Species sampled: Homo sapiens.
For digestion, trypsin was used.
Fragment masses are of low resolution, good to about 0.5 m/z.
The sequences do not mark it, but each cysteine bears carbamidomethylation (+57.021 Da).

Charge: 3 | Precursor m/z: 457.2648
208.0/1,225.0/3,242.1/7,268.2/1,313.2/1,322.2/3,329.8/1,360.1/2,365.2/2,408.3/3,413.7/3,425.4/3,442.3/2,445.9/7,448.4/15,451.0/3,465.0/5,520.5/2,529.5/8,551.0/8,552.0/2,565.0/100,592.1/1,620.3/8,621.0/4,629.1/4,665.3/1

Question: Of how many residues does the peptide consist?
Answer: It contains 13 residues.

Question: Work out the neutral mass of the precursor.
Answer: Multiplying (m/z − 1.00728) by 3 gives a neutral mass of 1368.773 Da.

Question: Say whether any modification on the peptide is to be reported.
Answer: None to report.

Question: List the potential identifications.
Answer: LQAQSLSTVGPRL
Conf.: 99%

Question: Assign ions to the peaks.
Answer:
242.1,b(2)+
529.5,y(10)++
565.0,y(11)++
629.1,y(12)++